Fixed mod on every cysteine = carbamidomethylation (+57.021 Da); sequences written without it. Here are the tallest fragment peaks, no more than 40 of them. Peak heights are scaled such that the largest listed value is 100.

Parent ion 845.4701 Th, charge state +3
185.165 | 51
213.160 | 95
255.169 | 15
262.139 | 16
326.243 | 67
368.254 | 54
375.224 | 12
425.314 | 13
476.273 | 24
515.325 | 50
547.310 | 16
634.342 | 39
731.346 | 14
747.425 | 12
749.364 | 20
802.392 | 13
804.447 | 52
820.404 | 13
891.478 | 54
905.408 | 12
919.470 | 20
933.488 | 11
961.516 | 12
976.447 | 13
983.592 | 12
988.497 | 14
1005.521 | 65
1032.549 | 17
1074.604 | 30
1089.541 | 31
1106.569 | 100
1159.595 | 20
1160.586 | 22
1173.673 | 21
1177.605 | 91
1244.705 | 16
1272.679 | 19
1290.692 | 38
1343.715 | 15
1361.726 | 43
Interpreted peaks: y2 +DK 262.139 | y3 +L 375.224 | y4 +T 476.273 | y5 +A 547.310 | y6 +S 634.342 | y7 +L 747.425 | y8 +G 804.447 | y9 +S 891.478 | y10 +N 1005.521 | y11 +T 1106.569 | y12 +A 1177.605 | y13 +L 1290.692 | y14 +A 1361.726 | b2 +VL 213.160 | b3 +I 326.243 | b4 +V 425.314 | b10 1074.604 | b11 +V 1173.673 | b12 +A 1244.705 | y10-NH3 988.497 | y11-NH3 1089.541 | y12-H2O 1159.595 | y12-NH3 1160.586 | y13-H2O 1272.679 | y14-H2O 1343.715 | a2 185.165
Best candidate: VLIVGTFLCAVALATNSGLSATLDK (confidence 0.99)
PTMs: only the fixed ones | Theoretical neutral mass: 2533.3826 Da | Mass error: +2.3 ppm | Cleavages seen: 17 of 24 | Organism: Sordaria macrospora | Neutral mass: 2533.388 Da | Order not shown by the fragments: V1-L2, G5-A10, D24-K25

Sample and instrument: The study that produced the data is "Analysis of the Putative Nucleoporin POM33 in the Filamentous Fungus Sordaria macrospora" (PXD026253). The sample was prepared from Sordaria macrospora. Recorded for this sample: material: mycelium; medium: biomalt maize medium (BMM), liquid; time: 3 days growth; extract: anti-TagRFP-T pulldown, in-gel tryptic digest. Cleavage enzyme: trypsin. Source instrument: Q Exactive HF. Charge deconvolution was applied to those fragments whose charge was readable.